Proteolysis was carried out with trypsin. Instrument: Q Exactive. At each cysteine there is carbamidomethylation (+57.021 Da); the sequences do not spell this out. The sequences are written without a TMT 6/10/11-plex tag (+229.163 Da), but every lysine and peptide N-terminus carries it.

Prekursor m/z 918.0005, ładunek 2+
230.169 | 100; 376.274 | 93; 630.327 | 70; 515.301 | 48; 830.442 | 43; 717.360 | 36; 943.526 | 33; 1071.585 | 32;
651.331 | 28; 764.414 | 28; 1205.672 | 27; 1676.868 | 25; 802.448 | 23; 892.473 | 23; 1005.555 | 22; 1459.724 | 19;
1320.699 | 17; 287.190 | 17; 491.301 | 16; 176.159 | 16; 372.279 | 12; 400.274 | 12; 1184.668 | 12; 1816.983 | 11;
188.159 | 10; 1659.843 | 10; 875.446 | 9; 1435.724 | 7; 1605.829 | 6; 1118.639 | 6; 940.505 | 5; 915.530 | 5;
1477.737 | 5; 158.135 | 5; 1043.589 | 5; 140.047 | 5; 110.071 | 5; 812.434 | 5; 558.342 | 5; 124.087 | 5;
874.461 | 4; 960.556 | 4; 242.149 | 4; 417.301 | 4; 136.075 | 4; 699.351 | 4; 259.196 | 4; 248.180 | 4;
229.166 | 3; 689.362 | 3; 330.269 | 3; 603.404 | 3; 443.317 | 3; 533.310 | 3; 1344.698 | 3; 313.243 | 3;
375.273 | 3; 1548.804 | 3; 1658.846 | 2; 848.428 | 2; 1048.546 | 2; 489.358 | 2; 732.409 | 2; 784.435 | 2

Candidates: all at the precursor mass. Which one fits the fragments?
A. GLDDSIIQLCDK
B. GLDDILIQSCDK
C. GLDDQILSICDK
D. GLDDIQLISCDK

A fits best.

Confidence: firm
Peak assignments: 230.169 -> whole tag; 242.149 -> int. IQ; 259.196 -> a1; 287.190 -> b1; 372.279 -> a2; 376.274 -> y1; 400.274 -> b2; 491.301 -> y2; 515.301 -> b3; 630.327 -> b4; 651.331 -> y3; 689.362 -> a5; 699.351 -> b5-H2O; 717.360 -> b5; 764.414 -> y4; 802.448 -> a6; 812.434 -> b6-H2O; 830.442 -> b6; 874.461 -> y5-H2O; 875.446 -> y5-NH3; 892.473 -> y5; 915.530 -> a7; 943.526 -> b7; 1005.555 -> y6; 1043.589 -> a8; 1071.585 -> b8; 1118.639 -> y7; 1184.668 -> b9; 1205.672 -> y8; 1320.699 -> y9; 1344.698 -> b10; 1435.724 -> y10; 1459.724 -> b11; 1548.804 -> y11